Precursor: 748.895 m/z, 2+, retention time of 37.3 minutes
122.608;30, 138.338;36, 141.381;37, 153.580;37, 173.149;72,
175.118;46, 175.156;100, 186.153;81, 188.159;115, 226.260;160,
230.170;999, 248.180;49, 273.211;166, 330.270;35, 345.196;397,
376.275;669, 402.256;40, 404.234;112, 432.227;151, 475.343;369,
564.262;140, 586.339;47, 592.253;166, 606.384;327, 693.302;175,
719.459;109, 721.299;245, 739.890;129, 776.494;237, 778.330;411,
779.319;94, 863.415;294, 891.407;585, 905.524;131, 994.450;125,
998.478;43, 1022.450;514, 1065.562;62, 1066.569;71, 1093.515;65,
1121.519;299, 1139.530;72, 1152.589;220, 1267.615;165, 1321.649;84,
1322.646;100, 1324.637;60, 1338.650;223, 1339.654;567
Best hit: [TMT6plex]-DSC[Carbamidomethyl]EGLMVK[TMT6plex]
P(correct): 0.99
Mods: a TMT 6/10/11-plex tag on the N-terminus, carbamidomethylation on C3 and a TMT 6/10/11-plex tag on K9
Chemical formula: C57[13C]8H111N13[15N]2O20S2
Monoisotopic mass: 1495.7780 Da
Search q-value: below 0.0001
Protein match: DNA ligase 1 (LIG1, P18858)
Residues the ladder does not order: none
Explained peaks: whole tag 230.170; b1 345.196; y1 376.275; a2 404.234; b2 432.227; y2 475.343; a3 564.262; b3 592.253; y3 606.384; a4 693.302; y4 719.459; b4 721.299; parent-H2O(2+) 739.890; y5 776.494; b5 778.330; a6 863.415; b6 891.407; y6 905.524; a7 994.450; b7 1022.450; y7 1065.562; y7+i 1066.569; a8 1093.515; b8 1121.519; y8 1152.589

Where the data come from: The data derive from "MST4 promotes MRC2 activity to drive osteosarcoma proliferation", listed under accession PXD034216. Sample: Homo sapiens. Experimental condition: strain: SaOS-2; material: osteosarcoma cells; tmt mix: MST4 overexpression and empty vector control, three replicates each. Enzyme used for proteolysis: trypsin. Which instrument and fragmentation? Orbitrap Fusion and HCD.